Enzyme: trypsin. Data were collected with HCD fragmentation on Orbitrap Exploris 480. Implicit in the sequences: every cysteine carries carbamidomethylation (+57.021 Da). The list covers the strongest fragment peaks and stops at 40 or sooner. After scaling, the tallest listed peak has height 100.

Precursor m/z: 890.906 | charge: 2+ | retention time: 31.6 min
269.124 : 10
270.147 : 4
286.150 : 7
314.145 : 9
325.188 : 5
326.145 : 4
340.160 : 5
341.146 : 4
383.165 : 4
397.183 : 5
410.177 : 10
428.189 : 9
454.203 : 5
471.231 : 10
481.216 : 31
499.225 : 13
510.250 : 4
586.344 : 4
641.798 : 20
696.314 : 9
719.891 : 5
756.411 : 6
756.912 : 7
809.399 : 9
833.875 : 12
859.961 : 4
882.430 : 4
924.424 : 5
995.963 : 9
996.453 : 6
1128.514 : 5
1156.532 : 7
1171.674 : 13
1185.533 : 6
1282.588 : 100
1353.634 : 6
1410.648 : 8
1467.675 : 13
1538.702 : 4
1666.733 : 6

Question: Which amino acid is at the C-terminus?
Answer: R = arginine.

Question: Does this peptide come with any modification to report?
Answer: No, there is none to report.

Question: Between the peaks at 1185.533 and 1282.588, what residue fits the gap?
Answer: The distance between the peaks is 97.055, which fits the residue mass of proline (P), 97.053.

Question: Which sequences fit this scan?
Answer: {"GGGAAGGAPGGFDIGEMFGR": "high, 99%"}

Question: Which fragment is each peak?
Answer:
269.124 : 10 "?"
270.147 : 4 "?"
286.150 : 7 "a5"
314.145 : 9 "b5"
325.188 : 5 "?"
326.145 : 4 "?"
340.160 : 5 "?"
341.146 : 4 "?"
383.165 : 4 "?"
397.183 : 5 "?"
410.177 : 10 "b7-18"
428.189 : 9 "b7"
454.203 : 5 "?"
471.231 : 10 "a8"
481.216 : 31 "b8-18"
499.225 : 13 "b8"
510.250 : 4 "y4"
586.344 : 4 "?"
641.798 : 20 "y12^2"
696.314 : 9 "y6"
719.891 : 5 "?"
756.411 : 6 "?"
756.912 : 7 "?"
809.399 : 9 "y7"
833.875 : 12 "y18^2"
859.961 : 4 "?"
882.430 : 4 "?"
924.424 : 5 "y8"
995.963 : 9 "?"
996.453 : 6 "?"
1128.514 : 5 "y10"
1156.532 : 7 "?"
1171.674 : 13 "?"
1185.533 : 6 "y11"
1282.588 : 100 "y12"
1353.634 : 6 "y13"
1410.648 : 8 "y14"
1467.675 : 13 "y15"
1538.702 : 4 "y16"
1666.733 : 6 "?"

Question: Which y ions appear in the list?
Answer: y4, y6, y7, y8, y10, y11, y12, y13, y14, y15, y16 and y18.

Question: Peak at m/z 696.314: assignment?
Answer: Peak m/z 696.314 -> y6: the last 6 residues (GEMFGR), charge 1+.

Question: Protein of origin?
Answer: Chaperone protein DnaJ (dnaJ, Q8KRC9), residues 121 to 140.